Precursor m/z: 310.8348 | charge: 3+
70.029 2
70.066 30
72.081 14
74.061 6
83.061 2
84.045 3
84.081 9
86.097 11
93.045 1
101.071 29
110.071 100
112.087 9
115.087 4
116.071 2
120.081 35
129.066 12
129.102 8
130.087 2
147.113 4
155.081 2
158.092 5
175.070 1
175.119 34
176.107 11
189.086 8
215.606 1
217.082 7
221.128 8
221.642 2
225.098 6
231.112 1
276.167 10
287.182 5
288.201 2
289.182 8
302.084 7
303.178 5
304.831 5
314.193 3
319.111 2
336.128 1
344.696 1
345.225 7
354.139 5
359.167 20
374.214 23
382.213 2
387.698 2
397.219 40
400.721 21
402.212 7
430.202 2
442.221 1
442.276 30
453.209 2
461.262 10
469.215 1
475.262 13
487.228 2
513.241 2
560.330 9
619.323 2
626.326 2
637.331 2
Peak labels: 175.119 is y1 +R, 289.182 is y4++ +VFR, 397.219 is y6++ +SE, 225.098 is b2 +HS, 354.139 is b3 +E, 453.209 is b4 +V, 158.092 is y1-NH3, 314.193 is y2-NH3, 461.262 is y3-NH3, 560.330 is y4-NH3, 344.696 is y5-H2O++, 336.128 is b3-H2O, 304.831 is prec-H2O+++, 189.086 is internal SE-CO, 217.082 is internal SE, 72.081 is imm(V), 84.045 is imm(E-H2O), 110.071 is imm(H), 112.087 is imm(R-NH3), 120.081 is imm(F)
Top hit: HSEVFRR, very high
PTMs: none
Molecular formula: C40H63N15O11
Mass error: -0.6 ppm
Intensity explained: 49%
Cleavages seen: 5 of 6
Stretches of unproven order: F5-R6

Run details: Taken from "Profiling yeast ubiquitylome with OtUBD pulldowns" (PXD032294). Biological source: Saccharomyces cerevisiae. Sample details: material: whole cell lysate, affinity pulldown eluate; medium: YPD; time: mid-exponential phase. The protease used was trypsin. Instrument | Q Exactive.